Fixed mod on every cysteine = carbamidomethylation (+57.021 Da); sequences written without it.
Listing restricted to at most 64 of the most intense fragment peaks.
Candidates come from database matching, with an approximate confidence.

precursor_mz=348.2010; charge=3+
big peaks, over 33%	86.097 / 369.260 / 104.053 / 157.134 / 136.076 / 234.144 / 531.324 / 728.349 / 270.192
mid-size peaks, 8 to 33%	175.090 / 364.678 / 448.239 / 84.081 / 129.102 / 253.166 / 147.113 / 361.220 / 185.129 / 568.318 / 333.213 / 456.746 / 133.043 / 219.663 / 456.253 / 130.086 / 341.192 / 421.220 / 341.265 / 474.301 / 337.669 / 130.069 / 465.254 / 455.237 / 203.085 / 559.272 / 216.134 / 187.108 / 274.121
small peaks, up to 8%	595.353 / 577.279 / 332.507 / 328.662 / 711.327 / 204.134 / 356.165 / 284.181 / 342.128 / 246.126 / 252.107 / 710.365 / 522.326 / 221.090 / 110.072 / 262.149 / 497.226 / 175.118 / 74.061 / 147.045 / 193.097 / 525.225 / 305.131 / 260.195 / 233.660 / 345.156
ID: IRVPEDVSK - confident, 99%
Modifications: none
Chemical formula: C45H79N13O15
Matched intensity: 49%
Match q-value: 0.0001
Precursor neutral mass: 1041.581 Da
Annotation:
y1++ 74.061
imm K-NH3 84.081
imm L/I 86.097
y1-H2O 129.102
y1-NH3 130.086
y1 147.113
int VS 187.108
y2-H2O 216.134
b4++ 233.660
y2 234.144
b2-NH3 253.166
b2 270.192
y6-H2O++ 328.662
y3 333.213
y6++ 337.669
a3 341.265
int PED 342.128
b3 369.260
y4 448.239
y8-H2O++ 456.253
y8-NH3++ 456.746
y8++ 465.254
y5-H2O 559.272
y5 577.279
b5 595.353
Another precursor seems to contribute: MAICINHGK, charge 3, m/z 348.51; its peaks: b2 203.085, y2 204.134, y3 341.192, y4 455.237, y5 568.318, y6 728.349

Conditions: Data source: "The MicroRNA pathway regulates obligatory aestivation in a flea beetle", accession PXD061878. The sample derives from Psylliodes chrysocephalus. Sample conditions: material: whole body, adult females (pool of 4). For digestion, trypsin was used. The fragmentation method was HCD, and the measurements were made on Q Exactive.